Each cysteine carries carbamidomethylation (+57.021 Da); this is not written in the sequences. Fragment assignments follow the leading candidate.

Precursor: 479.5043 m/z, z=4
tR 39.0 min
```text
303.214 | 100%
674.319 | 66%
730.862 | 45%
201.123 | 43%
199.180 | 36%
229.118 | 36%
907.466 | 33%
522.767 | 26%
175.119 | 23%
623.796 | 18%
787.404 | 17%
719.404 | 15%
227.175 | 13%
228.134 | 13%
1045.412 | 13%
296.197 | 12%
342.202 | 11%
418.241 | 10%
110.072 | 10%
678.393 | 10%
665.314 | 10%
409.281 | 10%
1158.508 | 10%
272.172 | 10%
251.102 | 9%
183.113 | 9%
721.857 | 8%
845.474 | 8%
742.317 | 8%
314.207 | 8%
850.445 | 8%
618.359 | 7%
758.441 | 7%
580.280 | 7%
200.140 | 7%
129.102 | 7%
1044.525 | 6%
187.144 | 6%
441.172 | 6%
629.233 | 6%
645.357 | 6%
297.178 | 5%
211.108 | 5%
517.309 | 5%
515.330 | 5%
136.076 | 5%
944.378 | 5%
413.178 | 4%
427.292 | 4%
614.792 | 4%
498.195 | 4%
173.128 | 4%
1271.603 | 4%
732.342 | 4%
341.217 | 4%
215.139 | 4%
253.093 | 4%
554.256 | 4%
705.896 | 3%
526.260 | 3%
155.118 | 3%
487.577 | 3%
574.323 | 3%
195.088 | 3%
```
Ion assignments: y1 +R at 175.12; y2 +K at 303.21; y3 +D at 418.24; y4 +V at 517.31; y5 +T at 618.36; y6 +T at 719.40; y7 +M at 850.45; y8 +G at 907.47; y9 +H at 1044.53; y9^2 at 522.77; y10^2 +D at 580.28; y11^2 +S at 623.80; y12^2 +T at 674.32; y13^2 +I at 730.86; y13^3 at 487.58; y14^2 +I at 787.40; b2 +LN[Deamidated] at 229.12; b3 +L at 342.20; y11-H2O^2 at 614.79; y12-H2O^2 at 665.31; y13-H2O^2 at 721.86; b2-H2O at 211.11; a2 at 201.12; a3 at 314.21; IT-CO internal at 187.14; HG internal at 195.09; LI-CO internal at 199.18; IT internal at 215.14; LI internal at 227.18; DH internal at 253.09; TSDH internal at 441.17; Imm-H at 110.07
Best candidate: LN[Deamidated]LIITSDHGMTTVDKR
How sure: near certain, 99%
PTMs: deamidation on N2 | Theoretical neutral mass: 1913.9881 Da | Mass error: +0.0 ppm | Bonds covered: 15 of 16 | Species: Homo sapiens | Measured neutral mass: 1913.988 Da

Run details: The biological source of the sample is Homo sapiens. Digestion was done with trypsin. Fragmentation by HCD.